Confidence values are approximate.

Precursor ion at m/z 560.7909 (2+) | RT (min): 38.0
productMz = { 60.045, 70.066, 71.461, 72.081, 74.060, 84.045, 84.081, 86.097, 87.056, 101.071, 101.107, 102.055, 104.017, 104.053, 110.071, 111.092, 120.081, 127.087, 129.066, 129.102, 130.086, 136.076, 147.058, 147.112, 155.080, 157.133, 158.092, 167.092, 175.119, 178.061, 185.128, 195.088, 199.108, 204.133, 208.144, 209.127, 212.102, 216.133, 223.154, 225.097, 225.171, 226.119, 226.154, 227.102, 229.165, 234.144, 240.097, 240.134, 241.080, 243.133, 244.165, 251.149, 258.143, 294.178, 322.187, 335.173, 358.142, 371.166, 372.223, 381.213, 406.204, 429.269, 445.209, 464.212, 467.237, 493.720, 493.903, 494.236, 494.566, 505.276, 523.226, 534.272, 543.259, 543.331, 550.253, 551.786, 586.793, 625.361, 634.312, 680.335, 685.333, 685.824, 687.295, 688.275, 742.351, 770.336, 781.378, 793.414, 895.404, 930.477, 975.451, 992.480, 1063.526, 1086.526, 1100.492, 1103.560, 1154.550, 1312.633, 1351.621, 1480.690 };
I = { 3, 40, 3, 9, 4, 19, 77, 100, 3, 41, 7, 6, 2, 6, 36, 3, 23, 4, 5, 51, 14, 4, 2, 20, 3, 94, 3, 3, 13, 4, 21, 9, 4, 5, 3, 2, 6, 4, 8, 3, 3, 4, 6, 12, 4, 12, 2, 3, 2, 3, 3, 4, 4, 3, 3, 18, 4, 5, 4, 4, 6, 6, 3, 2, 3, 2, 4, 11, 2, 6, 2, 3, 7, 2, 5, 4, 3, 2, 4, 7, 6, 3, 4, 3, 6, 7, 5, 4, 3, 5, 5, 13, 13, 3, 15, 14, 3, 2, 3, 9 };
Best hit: KPNFEVGSSR 99%
Mods: none
Calculated mass: 1119.5673 Da
Bond coverage: 7 of 9
Protein: Anamorsin (CIAPIN1, Q6FI81)
Residues: 163-172
Protein's organism: Homo sapiens
Measured neutral mass: 1119.567 Da
Labelled peaks:
ion	m/z
Imm-S	60.045
Imm-P	70.066
Imm-V	72.081
Imm-E-H2O	84.045
Imm-K-NH3	84.081
Imm-N	87.056
a1+	101.107
Imm-E	102.055
Imm-F	120.081
y1-NH3+	158.092
y1+	175.119
b2-H2O+	208.144
b2-NH3+	209.127
b2+	226.154
b3-H2O+	322.187
y4+	406.204
y5+	505.276
p-H2O++	551.786
y6+	634.312
y7+	781.378
y9-NH3+	975.451
y9+	992.480
Likely also present: AIQGGTSHHLGQNFSK, charge 3, m/z 561.29; its peaks: y1+ 147.112, b2+ 185.128, y2+ 234.144, y3+ 381.213, y6+ 680.335, y7+ 793.414, y8+ 930.477, y12+ 1312.633

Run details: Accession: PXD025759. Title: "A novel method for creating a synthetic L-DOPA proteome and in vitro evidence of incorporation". The sample originates from Homo sapiens. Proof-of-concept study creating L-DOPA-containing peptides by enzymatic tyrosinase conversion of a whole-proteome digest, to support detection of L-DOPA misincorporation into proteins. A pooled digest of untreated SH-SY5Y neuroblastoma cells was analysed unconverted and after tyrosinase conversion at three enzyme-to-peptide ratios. Conditions of this sample: strain: SH-SY5Y; material: cell lysate tryptic digest (pooled, untreated cells); treatment: none (unconverted control digest); dose: none. Protein digestion was performed with trypsin. The mass spectrometer was Q Exactive.